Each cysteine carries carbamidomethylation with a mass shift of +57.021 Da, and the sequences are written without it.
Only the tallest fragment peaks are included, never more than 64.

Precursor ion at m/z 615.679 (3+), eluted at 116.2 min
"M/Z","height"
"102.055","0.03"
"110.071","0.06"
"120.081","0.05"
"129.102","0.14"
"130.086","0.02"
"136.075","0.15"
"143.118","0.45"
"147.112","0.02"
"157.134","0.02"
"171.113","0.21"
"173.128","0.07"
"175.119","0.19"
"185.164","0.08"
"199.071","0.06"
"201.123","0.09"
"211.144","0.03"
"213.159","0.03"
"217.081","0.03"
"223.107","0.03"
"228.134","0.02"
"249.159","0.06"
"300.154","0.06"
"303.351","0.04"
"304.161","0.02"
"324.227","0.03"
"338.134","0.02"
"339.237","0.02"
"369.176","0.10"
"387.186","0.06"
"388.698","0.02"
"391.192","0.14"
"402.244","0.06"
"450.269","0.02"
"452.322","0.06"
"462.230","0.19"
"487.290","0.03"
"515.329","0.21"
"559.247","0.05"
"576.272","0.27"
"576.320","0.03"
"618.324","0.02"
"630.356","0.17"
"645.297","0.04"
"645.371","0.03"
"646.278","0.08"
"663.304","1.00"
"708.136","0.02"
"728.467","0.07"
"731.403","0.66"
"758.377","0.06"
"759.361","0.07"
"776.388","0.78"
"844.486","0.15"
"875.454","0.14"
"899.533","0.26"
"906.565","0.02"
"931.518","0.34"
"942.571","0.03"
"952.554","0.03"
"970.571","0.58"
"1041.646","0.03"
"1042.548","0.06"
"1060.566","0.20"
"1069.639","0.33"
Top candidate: KPLLYLGGGAVLSNASER
Confidence: 99%
Next best: n/a
Mods: none
Matched intensity: 61%
Backbone bonds with an ion: 12 of 17
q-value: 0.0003
Neutral mass: 1844.015 Da
Identified fragments: {"175.119": "y(1) +R", "304.161": "y(2) +E", "391.192": "y(3) +S", "462.230": "y(4) +A", "576.272": "y(5) +N", "663.304": "y(6) +S", "776.388": "y(7) +L", "388.698": "y(7)^2", "875.454": "y(8) +V", "339.237": "b(3) +KPL", "452.322": "b(4) +L", "728.467": "b(6) +YL", "899.533": "b(9) +GGG", "450.269": "b(9)^2", "970.571": "b(10) +A", "1069.639": "b(11) +V", "223.107": "y(4)-NH3^2", "559.247": "y(5)-NH3", "645.297": "y(6)-H2O", "646.278": "y(6)-NH3", "758.377": "y(7)-H2O", "759.361": "y(7)-NH3", "952.554": "b(10)-H2O", "942.571": "a(10)", "1041.646": "a(11)", "173.128": "int LS-CO", "185.164": "int VL-CO", "199.071": "int SE-H2O", "201.123": "int LS", "211.144": "int PL", "213.159": "int VL", "217.081": "int SE", "228.134": "int LGG", "324.227": "int PLL", "487.290": "int PLLY", "102.055": "imm E", "136.075": "imm Y"}
Probable second peptide in the scan: GIESITDINLR [z=2] - b(2) 171.113, b(3) 300.154, b(4) 387.186, y(3) 402.244, y(4) 515.329, y(5) 630.356, y(6) 731.403, y(7) 844.486, y(8) 931.518, y(9) 1060.566

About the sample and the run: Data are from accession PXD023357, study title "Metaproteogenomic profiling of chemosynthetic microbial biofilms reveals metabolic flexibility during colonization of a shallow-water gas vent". Metaproteogenomic study of filamentous chemosynthetic microbial biofilms at a shallow-water CO2/H2S gas vent, comparing a young biofilm (grown 4 days on glass slides) with an established filament community on rocks. One sample of each stage was analysed by label-free metaproteomics, with metagenomes used for protein identification. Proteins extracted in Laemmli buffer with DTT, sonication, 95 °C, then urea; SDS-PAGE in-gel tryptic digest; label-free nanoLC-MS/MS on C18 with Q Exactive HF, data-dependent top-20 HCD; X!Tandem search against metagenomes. The sample: organism: microbial mat metagenome (Epsilon- and Gammaproteobacteria); material: filamentous microbial biofilm; setting: shallow-water marine gas vent, about 3 m depth; extract: total protein, Laemmli buffer and urea, in-gel trypsin digest; method: label-free nanoLC-MS/MS, C18, Q Exactive HF, data-dependent acquisition. The proteins had been digested by trypsin.